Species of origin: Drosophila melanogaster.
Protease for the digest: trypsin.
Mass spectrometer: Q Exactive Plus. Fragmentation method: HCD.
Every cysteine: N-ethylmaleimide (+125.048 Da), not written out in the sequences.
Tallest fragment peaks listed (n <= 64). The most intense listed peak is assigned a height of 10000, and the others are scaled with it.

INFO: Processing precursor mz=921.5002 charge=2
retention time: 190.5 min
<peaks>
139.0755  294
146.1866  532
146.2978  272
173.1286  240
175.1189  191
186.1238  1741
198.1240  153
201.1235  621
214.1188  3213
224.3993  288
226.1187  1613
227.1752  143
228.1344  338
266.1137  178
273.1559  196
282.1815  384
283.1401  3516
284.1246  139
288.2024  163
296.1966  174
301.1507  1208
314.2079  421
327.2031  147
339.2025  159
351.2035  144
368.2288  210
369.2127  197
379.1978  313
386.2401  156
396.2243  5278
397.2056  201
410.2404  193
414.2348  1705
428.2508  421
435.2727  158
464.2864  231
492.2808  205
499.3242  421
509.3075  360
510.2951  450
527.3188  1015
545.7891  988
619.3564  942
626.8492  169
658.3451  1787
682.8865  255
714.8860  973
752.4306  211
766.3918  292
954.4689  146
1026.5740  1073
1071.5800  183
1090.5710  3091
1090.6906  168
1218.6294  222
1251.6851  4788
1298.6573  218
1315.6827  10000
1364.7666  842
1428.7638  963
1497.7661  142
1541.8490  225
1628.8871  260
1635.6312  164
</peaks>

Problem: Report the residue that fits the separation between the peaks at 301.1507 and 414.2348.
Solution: With a residue mass of 113.0841, leucine or isoleucine (L/I) matches the gap of 113.0841.

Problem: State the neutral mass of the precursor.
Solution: 1840.986 Da, calculated as (m/z − 1.00728) × 2.

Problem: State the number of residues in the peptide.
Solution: It contains 16 residues.

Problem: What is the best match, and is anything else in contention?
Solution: NVSILPQPNLM[Oxidation]PSFIR
Estimated confidence: 99%
Next best: n/a

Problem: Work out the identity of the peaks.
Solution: y1 = 175.12, y2 = 288.20, y3 = 435.27, y5 = 619.36, y6 = 766.39, y9 = 1090.57, y9 2+ = 545.79, y10 = 1218.63, y11 = 1315.68, y11 2+ = 658.35, y12 = 1428.76, y12 2+ = 714.89, y13 = 1541.85, y14 = 1628.89, b2 = 214.12, b3 = 301.15, b4 = 414.23, b5 = 527.32, b7 = 752.43, y9-CH4SO = 1026.57, y11-CH4SO = 1251.69, y11-NH3 = 1298.66, y12-CH4SO = 1364.77, y12-CH4SO 2+ = 682.89, b3-H2O = 283.14, b3-NH3 = 284.12, b4-H2O = 396.22, b4-NH3 = 397.21, b5-H2O = 509.31, b5-NH3 = 510.30, a2 = 186.12, a3 = 273.16, a4 = 386.24, a5 = 499.32, int. SI-CO = 173.13, int. PQ-CO = 198.12, int. SI = 201.12, int. PQ = 226.12, int. IL = 227.18, int. NL = 228.13, int. SIL-H2O = 296.20, int. SIL = 314.21, int. LPQ = 339.20

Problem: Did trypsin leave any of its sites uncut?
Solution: None.

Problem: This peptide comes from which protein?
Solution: Eukaryotic translation initiation factor 4G1, isoform B (eIF4G1, A8DZ29), residues 896 to 911.